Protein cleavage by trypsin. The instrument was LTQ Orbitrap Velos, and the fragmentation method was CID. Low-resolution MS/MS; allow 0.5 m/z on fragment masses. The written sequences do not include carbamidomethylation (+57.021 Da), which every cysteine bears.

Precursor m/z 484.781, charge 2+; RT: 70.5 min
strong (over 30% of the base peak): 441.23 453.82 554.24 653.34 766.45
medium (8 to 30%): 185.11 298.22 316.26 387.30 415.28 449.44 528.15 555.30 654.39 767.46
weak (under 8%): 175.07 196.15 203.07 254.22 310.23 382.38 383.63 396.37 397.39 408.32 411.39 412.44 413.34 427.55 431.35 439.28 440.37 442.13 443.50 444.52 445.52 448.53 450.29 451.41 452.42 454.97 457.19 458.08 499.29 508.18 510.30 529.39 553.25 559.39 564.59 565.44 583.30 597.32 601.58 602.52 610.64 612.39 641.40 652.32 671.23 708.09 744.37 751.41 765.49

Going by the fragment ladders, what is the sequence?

The neutral mass calculated from the precursor m/z 484.781 and charge 2+ is 967.547 Da.

The y ladder begins at 19.018 (water plus a proton) and is read from the C-terminus:
y2 310.23: +291.21 = a gap (could be C(+57.02) + M, or K/Q + Y, in either order)
y3 441.23: +131.00 = M
y4 554.24: +113.01 = L/I
y5 653.34: +99.10 = V
y6 766.45: +113.11 = L/I
From the final y ion to the whole peptide (MH+): 202.10 = a gap (could be A + M, or D + S, or T + T, in either order)

b-ion series, N-terminus onward, starting at 1.007 (a proton):
b2 203.07: +202.06 = a gap (could be A + M, or D + S, or T + T, in either order)
b3 316.26: +113.19 = L/I
b4 415.28: +99.02 = V

Sequence with mass gaps: [202.06 Da]LVLM[291.21 Da]. L = Leu or Ile.

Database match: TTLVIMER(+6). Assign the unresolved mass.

202.06: TT, 202.095 by calculation
291.21: ER(+6), 291.164 by calculation
The whole peptide comes to 967.547 Da, against 967.547 measured.

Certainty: 99%
Peak labels: 175.07 (a2), 185.11 (b2-H2O), 203.07 (b2), 298.22 (b3-H2O), 310.23 (y2), 316.26 (b3), 387.30 (a4), 415.28 (b4), 441.23 (y3), 442.13 (y3+i), 510.30 (b5-H2O), 554.24 (y4), 555.30 (y4+i), 641.40 (b6-H2O), 653.34 (y5), 654.39 (y5+i), 766.45 (y6), 767.46 (y6+i)